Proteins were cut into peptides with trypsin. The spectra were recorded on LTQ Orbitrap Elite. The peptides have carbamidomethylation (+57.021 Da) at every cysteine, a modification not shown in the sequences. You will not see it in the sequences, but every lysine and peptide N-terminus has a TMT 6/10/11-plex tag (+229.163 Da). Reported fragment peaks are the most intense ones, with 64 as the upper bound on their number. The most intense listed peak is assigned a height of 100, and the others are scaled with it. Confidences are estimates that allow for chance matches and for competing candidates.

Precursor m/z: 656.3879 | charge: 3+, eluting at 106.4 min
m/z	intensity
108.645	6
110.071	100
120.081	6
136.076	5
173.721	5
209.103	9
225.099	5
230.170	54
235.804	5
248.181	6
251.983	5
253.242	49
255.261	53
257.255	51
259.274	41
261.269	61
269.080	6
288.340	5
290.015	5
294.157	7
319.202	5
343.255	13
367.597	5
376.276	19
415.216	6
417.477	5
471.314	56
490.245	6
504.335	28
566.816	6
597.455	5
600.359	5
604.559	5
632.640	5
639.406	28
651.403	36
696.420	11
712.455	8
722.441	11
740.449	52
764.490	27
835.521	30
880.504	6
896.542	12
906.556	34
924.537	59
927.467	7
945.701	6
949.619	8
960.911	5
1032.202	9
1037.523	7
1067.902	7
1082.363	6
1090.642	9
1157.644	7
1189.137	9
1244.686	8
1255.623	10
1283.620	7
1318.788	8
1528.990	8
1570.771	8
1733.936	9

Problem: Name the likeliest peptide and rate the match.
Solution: IQPATPSHAALFQK
How sure: 0.99
Other candidates: none close

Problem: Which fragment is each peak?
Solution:
y1: 376.276
y2: 504.335
y3: 651.403
y4: 764.490
y5: 835.521
y6: 906.556
b1: 343.255
b2: 471.314
b4: 639.406
b5: 740.449
b7: 924.537
b9++: 566.816
b5-H2O: 722.441
a5: 712.455
a7: 896.542
HA internal: 209.103
SH internal: 225.099
immonium H: 110.071
immonium F: 120.081
intact tag: 230.170

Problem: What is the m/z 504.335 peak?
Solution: The peak at m/z 504.335 belongs to y2, i.e. the last 2 residues (QK), charge 1+.

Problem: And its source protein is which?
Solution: GH18 domain-containing protein (MGAL_10B070135, A0A8B6HD15), residues 82 to 95.

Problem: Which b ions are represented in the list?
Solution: b1, b2, b4, b5, b7 and b9.